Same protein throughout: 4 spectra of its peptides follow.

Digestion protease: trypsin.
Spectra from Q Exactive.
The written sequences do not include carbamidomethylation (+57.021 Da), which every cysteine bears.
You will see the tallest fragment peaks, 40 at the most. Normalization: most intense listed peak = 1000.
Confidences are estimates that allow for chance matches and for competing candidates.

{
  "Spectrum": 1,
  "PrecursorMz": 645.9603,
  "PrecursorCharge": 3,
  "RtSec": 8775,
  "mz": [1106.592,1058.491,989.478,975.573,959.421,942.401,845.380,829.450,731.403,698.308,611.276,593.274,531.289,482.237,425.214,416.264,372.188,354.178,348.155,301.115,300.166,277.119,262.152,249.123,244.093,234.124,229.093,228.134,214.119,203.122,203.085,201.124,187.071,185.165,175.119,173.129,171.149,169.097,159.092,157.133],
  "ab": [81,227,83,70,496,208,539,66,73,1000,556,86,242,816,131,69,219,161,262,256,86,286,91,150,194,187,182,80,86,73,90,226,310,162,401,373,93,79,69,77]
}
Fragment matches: y1 (175.119), y2 (262.152), y3 (425.214), y4 (482.237), y5 (611.276), y6 (698.308), y7 (845.380), y8 (959.421), y9 (1058.491), b3 (244.093), b4 (301.115), y5-H2O (593.274), y8-NH3 (942.401), int. GE (187.071), int. AM (203.085), int. VN (214.119), int. FE-CO (249.123), int. FE (277.119), int. FEA (348.155)
Proposed peptide: GGEGVFEAMVNFSEGYSR, 99%

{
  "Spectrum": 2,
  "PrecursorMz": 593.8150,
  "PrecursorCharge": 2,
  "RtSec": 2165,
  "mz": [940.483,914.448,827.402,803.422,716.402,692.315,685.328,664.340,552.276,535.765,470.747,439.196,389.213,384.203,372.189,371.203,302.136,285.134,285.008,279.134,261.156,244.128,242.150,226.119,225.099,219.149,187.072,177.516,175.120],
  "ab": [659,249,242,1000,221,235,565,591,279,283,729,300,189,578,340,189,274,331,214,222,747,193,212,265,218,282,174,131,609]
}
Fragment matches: y2 (261.156), y3 (389.213), y6 (716.402), y7 (803.422), y8 (940.483), y8++ (470.747), b3 (384.203), b6 (685.328), y2-NH3 (244.128), y3-H2O (371.203), y3-NH3 (372.189), y9-NH3++ (535.765), a2 (219.149), int. HS (225.099), int. IQ (242.150), int. FH (285.134), int. SDV (302.136), int. HSDV (439.196)
Proposed peptide: VFHSDVIQNK, 99%

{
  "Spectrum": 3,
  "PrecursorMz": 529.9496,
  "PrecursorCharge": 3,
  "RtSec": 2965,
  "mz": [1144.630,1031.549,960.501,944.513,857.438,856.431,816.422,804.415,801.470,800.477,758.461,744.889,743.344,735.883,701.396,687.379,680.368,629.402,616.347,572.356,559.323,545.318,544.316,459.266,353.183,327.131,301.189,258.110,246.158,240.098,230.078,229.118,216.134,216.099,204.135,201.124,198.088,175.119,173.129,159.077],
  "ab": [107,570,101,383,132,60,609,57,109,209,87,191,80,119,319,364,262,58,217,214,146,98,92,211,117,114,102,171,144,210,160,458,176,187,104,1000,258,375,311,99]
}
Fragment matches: y1 (175.119), y2 (246.158), y4 (459.266), y5 (572.356), y6 (701.396), y7 (816.422), y8 (944.513), y9 (1031.549), y10 (1144.630), y13++ (680.368), y14++ (744.889), b2 (229.118), y14-H2O++ (735.883), a2 (201.124), int. SA (159.077), int. GSA-H2O (198.088), int. GSA (216.099), int. SK (216.134)
Proposed peptide: VEGSALSKDEINVAR, 99%

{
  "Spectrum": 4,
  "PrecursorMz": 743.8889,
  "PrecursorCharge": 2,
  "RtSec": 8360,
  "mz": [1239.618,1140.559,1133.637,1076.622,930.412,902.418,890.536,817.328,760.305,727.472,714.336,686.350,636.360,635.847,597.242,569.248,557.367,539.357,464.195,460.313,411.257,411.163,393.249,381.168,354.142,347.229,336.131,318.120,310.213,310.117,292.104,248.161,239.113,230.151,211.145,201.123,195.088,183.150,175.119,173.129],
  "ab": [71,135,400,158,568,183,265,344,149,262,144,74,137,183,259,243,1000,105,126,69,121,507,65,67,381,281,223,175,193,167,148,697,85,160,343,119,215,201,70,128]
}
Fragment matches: y2 (248.161), y3 (347.229), y4 (460.313), y5 (557.367), y7 (727.472), y8 (890.536), y9 (1076.622), y10 (1133.637), y11++ (635.847), b3 (354.142), b4 (411.163), b5 (597.242), b6 (760.305), b7 (817.328), b8 (930.412), b10 (1140.559), b11 (1239.618), y2-H2O (230.151), y5-H2O (539.357), b3-H2O (336.131), a5 (569.248), a8 (902.418), int. VT-CO (173.129), int. IP-CO (183.150), int. HG (195.088), int. VT (201.123), int. IP (211.145), int. TH (239.113), int. PLV (310.213), int. HGW (381.168), int. PLVT (411.257), int. GWYG (464.195)
Proposed peptide: DTHGWYGIPLVTK, 99%

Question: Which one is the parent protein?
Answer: Solute-binding protein family 5 domain-containing protein (THAPSDRAFT_bd938, B8LEL7, Thalassiosira pseudonana).

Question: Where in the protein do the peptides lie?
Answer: VEGSALSKDEINVAR (67-81), GGEGVFEAMVNFSEGYSR (112-129), DTHGWYGIPLVTK (308-320), VFHSDVIQNK (490-499).

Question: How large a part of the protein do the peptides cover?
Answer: Coverage = 56/624 residues = 9%.